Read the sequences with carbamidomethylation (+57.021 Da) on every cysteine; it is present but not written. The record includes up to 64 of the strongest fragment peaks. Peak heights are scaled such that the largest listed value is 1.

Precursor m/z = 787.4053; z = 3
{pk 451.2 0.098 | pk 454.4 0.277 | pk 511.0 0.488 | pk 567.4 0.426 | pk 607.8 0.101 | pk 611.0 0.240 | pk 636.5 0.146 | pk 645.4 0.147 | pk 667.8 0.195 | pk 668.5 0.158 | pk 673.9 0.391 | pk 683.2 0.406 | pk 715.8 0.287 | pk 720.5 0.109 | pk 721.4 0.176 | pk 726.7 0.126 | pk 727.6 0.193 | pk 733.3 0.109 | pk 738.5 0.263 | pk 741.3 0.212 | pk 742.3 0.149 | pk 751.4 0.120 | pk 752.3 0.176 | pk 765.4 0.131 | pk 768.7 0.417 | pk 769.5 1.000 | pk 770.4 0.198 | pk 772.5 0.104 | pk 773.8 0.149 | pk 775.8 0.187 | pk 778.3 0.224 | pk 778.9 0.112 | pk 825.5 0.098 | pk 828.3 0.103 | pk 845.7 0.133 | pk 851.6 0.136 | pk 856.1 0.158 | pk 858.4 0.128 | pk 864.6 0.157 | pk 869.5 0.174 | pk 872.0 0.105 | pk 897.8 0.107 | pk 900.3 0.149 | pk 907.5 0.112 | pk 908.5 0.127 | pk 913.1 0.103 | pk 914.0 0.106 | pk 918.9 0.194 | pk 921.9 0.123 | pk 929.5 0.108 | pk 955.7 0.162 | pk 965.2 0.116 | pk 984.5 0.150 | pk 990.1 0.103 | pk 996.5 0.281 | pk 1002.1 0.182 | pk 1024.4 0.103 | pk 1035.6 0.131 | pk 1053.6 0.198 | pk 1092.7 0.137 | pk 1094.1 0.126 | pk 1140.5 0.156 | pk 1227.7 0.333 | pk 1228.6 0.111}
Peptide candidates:
  SLLHGDFHILSSGPDLFSYVR (prob. 99%)
PTMs: none
Chemical formula: C109H162N28O31
Matched intensity: 37%
Bonds covered: 10 of 20
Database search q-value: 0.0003
Order taken from the database: S1-L3, G5-D6, F7-H8, P14-L16, F17-R21
Assignments: 451.2 (b4) | 454.4 (b8(2+)) | 511.0 (b9(2+)) | 567.4 (b10(2+)) | 611.0 (b11(2+)) | 673.9 (b13-H2O(2+)) | 683.2 (b13(2+) or y18(3+)) | 727.6 (y13(2+)) | 752.3 (b7-H2O) | 845.7 (b16(2+)) | 869.5 (y15(2+)) | 907.5 (b8) | 955.7 (y17(2+)) | 996.5 (y8) | 1024.4 (y18(2+)) | 1053.6 (y9) | 1140.5 (y10) | 1227.7 (y11) | 1228.6 (y11 iso1)

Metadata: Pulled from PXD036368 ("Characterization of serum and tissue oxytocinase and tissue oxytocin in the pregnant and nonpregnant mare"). The analysed material came from Equus caballus. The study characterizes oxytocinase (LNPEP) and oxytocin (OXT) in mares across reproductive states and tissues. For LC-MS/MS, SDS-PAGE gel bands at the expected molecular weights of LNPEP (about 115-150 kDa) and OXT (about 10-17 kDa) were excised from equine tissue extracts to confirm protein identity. The peptides come from proteins digested with trypsin. Note that the instrument was Orbitrap Fusion. MS2 resolution: low (0.5 m/z tolerance).